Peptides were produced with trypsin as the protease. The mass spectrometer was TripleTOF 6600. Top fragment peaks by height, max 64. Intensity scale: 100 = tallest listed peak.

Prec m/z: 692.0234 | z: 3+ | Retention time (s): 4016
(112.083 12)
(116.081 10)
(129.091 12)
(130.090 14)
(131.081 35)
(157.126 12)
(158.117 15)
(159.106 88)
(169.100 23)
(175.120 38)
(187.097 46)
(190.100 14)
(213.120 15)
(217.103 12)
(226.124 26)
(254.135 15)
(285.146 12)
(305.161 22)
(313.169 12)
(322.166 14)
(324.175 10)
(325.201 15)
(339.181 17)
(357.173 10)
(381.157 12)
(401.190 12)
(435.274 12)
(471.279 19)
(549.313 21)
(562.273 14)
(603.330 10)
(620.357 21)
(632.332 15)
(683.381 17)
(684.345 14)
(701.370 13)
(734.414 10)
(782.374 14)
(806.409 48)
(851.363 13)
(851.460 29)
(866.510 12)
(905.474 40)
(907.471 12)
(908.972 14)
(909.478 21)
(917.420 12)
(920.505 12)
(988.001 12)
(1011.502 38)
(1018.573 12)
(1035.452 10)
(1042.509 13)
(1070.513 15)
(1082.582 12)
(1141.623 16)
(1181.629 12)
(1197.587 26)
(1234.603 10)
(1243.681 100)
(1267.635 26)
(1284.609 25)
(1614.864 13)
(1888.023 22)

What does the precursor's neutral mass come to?
It comes to 2073.048 Da, via (m/z − 1.00728) × 3.

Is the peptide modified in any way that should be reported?
None.

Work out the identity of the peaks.
1243.681 [y(11)]; 806.409 [y(7)]; 905.474 [y(8)]; 175.120 [y(1)]; 851.460 [y(15)²⁺]; 169.100 [b(2)-H2O]; 305.161 [y(2)-NH3]; 620.357 [y(5)]; 909.478 [y(16)²⁺ 13C]; 549.313 [y(4)]; 908.972 [y(16)²⁺]; 1614.864 [y(14)]; 435.274 [y(3)]; 988.001 [y(18)²⁺]; 1018.573 [y(9)]; 603.330 [y(5)-NH3]

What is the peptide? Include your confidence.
{"VSADSTNRPQIVDAANIFR": 0.99}

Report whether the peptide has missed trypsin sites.
There are none.

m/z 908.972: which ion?
That peak, m/z 908.972, is y(16)²⁺: the last 16 residues (DSTNRPQIVDAANIFR), charge 2+.

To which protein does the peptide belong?
Acetolactate synthase small subunit (Cgl1272, Q79VG4), residues 97 to 115.